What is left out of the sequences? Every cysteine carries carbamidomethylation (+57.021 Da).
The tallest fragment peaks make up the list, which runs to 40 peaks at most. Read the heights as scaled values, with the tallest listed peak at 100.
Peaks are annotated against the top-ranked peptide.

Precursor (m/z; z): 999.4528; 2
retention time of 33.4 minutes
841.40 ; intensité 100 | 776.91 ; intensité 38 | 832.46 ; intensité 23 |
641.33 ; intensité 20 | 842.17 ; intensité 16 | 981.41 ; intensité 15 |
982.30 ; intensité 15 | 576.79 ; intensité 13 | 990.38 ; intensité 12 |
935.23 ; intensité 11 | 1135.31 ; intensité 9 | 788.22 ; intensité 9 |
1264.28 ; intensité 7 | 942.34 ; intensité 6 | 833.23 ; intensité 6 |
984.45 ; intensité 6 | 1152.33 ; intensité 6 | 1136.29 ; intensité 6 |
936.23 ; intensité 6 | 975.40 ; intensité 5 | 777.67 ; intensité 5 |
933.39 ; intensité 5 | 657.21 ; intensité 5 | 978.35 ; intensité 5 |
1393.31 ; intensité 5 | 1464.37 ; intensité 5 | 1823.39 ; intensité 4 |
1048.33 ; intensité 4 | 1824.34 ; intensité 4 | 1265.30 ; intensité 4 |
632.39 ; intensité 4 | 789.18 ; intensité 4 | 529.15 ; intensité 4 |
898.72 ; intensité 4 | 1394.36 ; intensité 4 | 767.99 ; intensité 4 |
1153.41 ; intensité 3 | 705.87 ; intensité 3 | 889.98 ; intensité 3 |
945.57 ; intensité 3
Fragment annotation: 576.79 (y9++) | 641.33 (y10++ +E) | 705.87 (y11++ +E) | 776.91 (y13++ +AA) | 841.40 (y14++ +E) | 942.34 (y16++ +SD) | 933.39 (b10) | 529.15 (y4-NH3) | 657.21 (y5-NH3) | 788.22 (y6-NH3) | 632.39 (y10-H2O++) | 767.99 (y13-H2O++) | 832.46 (y14-H2O++) | 889.98 (y15-H2O++) | 990.38 (p-H2O++) | 789.18 (y6-NH3 M+1)
ID: GGSDEAAEESLFMQSQRR
Probability: 0.99
Alternatives: none found
Molecular formula: C80H128N26O32S; Stretches of unproven order: S3-D4, L11-R18

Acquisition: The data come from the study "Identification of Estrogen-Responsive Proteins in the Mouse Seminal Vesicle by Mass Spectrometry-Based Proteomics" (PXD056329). Material from Mus musculus was analysed. Experimental condition: strain: CD-1; material: seminal vesicle; health: orchidectomized; treatment: vehicle (corn oil); time: 5 days daily injection, 24 h after last dose. Digestion: trypsin. MS instrument: LTQ Orbitrap Velos. Expect fragment mass errors of up to 0.5 m/z.